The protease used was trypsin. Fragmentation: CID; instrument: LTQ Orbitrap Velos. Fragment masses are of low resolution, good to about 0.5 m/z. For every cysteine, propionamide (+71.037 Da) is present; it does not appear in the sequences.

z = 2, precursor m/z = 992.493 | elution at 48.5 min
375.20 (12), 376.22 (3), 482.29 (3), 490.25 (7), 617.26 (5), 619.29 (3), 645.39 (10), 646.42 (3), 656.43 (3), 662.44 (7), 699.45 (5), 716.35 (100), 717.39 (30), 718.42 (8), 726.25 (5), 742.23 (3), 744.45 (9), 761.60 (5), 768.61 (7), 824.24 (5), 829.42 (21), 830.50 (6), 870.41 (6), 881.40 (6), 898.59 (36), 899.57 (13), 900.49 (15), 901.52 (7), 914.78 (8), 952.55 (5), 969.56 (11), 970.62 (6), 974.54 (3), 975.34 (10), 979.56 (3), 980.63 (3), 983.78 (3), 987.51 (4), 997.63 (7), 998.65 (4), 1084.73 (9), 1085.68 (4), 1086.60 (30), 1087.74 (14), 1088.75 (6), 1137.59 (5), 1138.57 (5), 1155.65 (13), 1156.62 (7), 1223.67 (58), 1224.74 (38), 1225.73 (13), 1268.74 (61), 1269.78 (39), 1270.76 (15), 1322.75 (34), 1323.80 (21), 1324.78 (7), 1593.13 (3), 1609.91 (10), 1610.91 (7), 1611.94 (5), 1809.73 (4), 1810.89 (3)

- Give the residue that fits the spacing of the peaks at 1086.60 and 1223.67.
  That is a gap of 137.07, so it matches histidine (H) (residue mass 137.06).

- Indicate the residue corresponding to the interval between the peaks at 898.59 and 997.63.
  The difference is 99.04, which corresponds to valine (V), residue mass 99.07.

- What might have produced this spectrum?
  {"GVYENVVHVSAIPEDAER": "confident, 99%"}

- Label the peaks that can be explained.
  375.20 y3, 376.22 y3 isotope, 490.25 y4, 619.29 y5, 645.39 b6-17, 646.42 b6-17 isotope, 662.44 b6, 699.45 y6-17, 716.35 y6, 717.39 y6 isotope, 744.45 b7-17, 761.60 b7, 768.61 y14^2+, 829.42 y7, 830.50 y7 isotope, 881.40 b8-17, 898.59 b8, 899.57 b8 isotope, 900.49 y8, 901.52 y8 isotope, 914.78 y16^2+, 969.56 y9-18 or a9, 979.56 b9-18, 980.63 b9-17, 983.78 parent-18^2+, 987.51 y9, 997.63 b9, 998.65 b9 isotope, 1084.73 b10, 1085.68 b10 isotope, 1086.60 y10, 1087.74 y10 isotope, 1137.59 b11-18, 1138.57 b11-17, 1155.65 b11, 1156.62 b11 isotope, 1223.67 y11, 1224.74 y11 isotope, 1268.74 b12, 1269.78 b12 isotope, 1322.75 y12, 1323.80 y12 isotope, 1609.91 b15, 1610.91 b15 isotope

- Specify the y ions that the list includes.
  y3, y4, y5, y6, y7, y8, y9, y10, y11, y12, y14 and y16.

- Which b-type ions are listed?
  b6, b7, b8, b9, b10, b11, b12 and b15.

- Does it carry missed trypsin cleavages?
  The peptide contains none.

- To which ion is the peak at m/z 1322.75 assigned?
  m/z 1322.75 represents y12, namely the last 12 residues (VHVSAIPEDAER), charge 1+.